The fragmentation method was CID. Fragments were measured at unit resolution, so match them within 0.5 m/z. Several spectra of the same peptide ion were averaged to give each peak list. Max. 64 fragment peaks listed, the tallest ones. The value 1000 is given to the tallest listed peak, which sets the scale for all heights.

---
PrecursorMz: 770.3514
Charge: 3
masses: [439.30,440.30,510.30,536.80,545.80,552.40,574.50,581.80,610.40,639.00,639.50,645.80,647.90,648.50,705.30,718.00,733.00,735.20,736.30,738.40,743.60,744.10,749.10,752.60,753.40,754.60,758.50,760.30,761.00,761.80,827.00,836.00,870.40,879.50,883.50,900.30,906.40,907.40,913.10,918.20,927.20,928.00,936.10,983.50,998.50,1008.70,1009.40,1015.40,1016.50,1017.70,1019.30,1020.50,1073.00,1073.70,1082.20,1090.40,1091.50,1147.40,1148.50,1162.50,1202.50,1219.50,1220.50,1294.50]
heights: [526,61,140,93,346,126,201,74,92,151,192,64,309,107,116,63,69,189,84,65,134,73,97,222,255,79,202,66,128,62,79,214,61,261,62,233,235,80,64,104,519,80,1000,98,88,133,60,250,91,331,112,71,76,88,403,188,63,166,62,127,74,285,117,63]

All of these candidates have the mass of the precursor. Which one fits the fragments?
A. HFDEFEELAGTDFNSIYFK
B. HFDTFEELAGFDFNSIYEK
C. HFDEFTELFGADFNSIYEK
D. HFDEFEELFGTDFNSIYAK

Candidate B, HFDTFEELAGFDFNSIYEK.

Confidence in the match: high
Peak annotations: 439.30 is y(3), 552.40 is y(4), 753.40 is y(6), 900.30 is y(7), 1015.40 is y(8), 1162.50 is y(9), 581.80 is y(9)^2+, 1219.50 is y(10), 610.40 is y(10)^2+, 645.80 is y(11)^2+, 906.40 is b(7), 1019.30 is b(8), 510.30 is b(8)^2+, 1090.40 is b(9), 545.80 is b(9)^2+, 1147.40 is b(10), 574.50 is b(10)^2+, 1294.50 is b(11), 647.90 is b(11)^2+, 705.30 is b(12)^2+, 836.00 is b(14)^2+, 879.50 is b(15)^2+, 936.10 is b(16)^2+, 1017.70 is b(17)^2+, 1082.20 is b(18)^2+, 883.50 is y(7)-NH3, 1202.50 is y(10)-NH3, 536.80 is b(9)-H2O^2+, 827.00 is b(14)-H2O^2+, 870.40 is b(15)-H2O^2+, 1073.00 is b(18)-H2O^2+, 639.00 is b(11)-H2O^2+ or y(5), 927.20 is b(16)-H2O^2+ or b(16)-NH3^2+, 440.30 is y(3) isotope, 754.60 is y(6) isotope, 907.40 is b(7) isotope, 1016.50 is y(8) isotope, 1091.50 is b(9) isotope, 1148.50 is b(10) isotope, 1220.50 is y(10) isotope